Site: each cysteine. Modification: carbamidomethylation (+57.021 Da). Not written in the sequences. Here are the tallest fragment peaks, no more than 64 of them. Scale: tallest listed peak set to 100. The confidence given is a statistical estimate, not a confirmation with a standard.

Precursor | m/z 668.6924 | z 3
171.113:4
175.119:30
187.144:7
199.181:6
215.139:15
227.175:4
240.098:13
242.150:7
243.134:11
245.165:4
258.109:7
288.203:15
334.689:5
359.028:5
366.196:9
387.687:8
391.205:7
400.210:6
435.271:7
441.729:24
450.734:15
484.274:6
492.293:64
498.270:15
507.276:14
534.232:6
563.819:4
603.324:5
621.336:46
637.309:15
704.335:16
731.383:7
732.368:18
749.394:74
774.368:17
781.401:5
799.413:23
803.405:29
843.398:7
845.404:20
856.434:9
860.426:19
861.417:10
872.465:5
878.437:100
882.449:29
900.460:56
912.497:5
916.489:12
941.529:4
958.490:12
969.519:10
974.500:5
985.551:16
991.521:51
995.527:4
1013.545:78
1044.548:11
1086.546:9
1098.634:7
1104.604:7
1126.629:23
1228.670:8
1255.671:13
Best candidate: TPIREAMTLLEQEGFLR - 99%
Elemental formula: C88H146N24O27S; Precursor mass error: +2.2 ppm; Share of listed intensity explained: 81%; Cleavages seen: 11 of 16; Species: Cupriavidus necator; Neutral mass: 2003.055 Da; Stretches of unproven order: T1-A6
Assignments:
878.44  y7
1013.55  b9
749.39  y6
492.29  y4
900.46  b8
991.52  y8
621.34  y5
175.12  y1
882.45  b8-H2O
441.73  b8-H2O 2+
1126.63  b10
799.41  b7
860.43  y7-H2O
732.37  y6-NH3
985.55  a9
215.14  int. TL
450.73  b8 2+
288.20  y2
498.27  b9-H2O 2+
507.28  b9 2+
240.10  int. EQ-H2O
1255.67  b11
243.13  int. LE
861.42  y7-NH3
366.20  y6-H2O 2+
1104.60  y9
731.38  y6-H2O
435.27  y3
187.14  int. TL-CO
391.21  b7-H2O 2+
258.11  int. EQ
1098.63  a10
400.21  b7 2+
199.18  int. LL-CO
484.27  int. LLEQ
974.50  y8-NH3
781.40  b7-H2O
334.69  b6 2+
872.47  a8
603.32  y10 2+
227.18  int. LL
995.53  b9-H2O
171.11  a2
563.82  b10 2+

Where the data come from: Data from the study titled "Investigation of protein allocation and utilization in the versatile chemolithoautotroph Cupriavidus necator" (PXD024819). Biological source: Cupriavidus necator H16. Recorded for this sample: strain: H16 (DSM 428); genome: GCA_000009285.2; material: whole cells; setting: chemostat steady state; medium: minimal medium, ammonium limitation (fructose carbon source); dilution rate: 0.20 per hour. Enzyme: trypsin. Fragmentation was carried out by HCD, with Q Exactive HF as the instrument.